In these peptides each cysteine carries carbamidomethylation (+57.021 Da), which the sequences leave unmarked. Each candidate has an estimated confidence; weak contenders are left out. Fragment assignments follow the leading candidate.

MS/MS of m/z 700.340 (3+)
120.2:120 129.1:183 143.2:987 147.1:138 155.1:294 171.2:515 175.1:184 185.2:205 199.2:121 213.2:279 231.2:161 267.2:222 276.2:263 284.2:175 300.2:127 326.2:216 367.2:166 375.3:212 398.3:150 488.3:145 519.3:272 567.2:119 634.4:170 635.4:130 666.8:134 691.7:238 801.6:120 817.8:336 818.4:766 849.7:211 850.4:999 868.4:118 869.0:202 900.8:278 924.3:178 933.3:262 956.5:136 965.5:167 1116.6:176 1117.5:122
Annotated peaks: 175.1 -> y1; 276.2 -> y2; 519.3 -> y4; 634.4 -> y5; 666.8 -> y11²⁺; 801.6 -> y13²⁺; 850.4 -> y14²⁺; 567.2 -> y14³⁺; 900.8 -> y15²⁺; 965.5 -> y16²⁺; 171.2 -> b2; 300.2 -> b3; 143.2 -> a2
Putative peptide: GLETPLRPPM[Oxidation]DELDNETR, very strong, 99%
PTMs: oxidation on M10; Explained intensity: 43%; Backbone bonds with an ion: 9 of 17; Order not fixed by the main ion series: G1-L2, L6-R7, P8-L13, N15-E16

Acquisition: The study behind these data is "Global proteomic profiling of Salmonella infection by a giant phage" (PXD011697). Sample conditions: organism: Salmonella enterica serovar Typhimurium; material: cells; medium: M9CA medium with glucose. Protein cleavage by trypsin. Measured on Orbitrap Fusion Lumos. Expect fragment mass errors of up to 0.5 m/z.